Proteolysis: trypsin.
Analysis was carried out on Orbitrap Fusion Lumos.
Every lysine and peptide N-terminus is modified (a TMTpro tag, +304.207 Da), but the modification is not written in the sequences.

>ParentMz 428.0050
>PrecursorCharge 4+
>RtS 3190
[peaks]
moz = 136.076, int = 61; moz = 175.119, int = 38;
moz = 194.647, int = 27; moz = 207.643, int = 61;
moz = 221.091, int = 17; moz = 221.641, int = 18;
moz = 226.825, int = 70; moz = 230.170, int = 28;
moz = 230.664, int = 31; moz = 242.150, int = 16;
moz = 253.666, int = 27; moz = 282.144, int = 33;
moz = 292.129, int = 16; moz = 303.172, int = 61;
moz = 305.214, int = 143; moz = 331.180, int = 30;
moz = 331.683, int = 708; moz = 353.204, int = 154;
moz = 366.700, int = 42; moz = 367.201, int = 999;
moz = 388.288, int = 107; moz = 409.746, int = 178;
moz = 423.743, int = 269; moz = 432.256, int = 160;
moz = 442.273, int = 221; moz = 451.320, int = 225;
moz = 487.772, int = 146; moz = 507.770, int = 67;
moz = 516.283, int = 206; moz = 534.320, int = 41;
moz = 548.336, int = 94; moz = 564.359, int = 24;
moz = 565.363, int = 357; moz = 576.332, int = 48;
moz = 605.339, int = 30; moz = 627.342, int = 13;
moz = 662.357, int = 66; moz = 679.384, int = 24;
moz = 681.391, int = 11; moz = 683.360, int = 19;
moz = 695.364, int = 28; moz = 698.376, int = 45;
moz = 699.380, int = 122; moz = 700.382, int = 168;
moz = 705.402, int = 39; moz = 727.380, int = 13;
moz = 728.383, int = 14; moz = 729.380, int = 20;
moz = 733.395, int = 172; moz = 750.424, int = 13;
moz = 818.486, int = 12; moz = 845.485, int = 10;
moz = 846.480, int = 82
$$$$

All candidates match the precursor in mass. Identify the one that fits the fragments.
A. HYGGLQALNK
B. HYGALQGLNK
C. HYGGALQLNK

HYGALQGLNK, option B. The counts of b and y ions that match are 9 for A, 14 for B and 9 for C.

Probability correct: 0.99
Annotation: 451.320 y1; 565.363 y2; 442.273 b1; 221.641 b1²⁺; 605.339 b2; 303.172 b2²⁺; 662.357 b3; 331.683 b3²⁺; 733.395 b4; 367.201 b4²⁺; 846.480 b5; 423.743 b5²⁺; 487.772 b6²⁺; 516.283 b7²⁺; 548.336 y2-NH3; 507.770 b7-NH3²⁺; 705.402 a4; 818.486 a5; 221.091 int. YG; 242.150 int. LQ; 292.129 int. YGA; 136.076 imm Y; 305.214 cleaved tag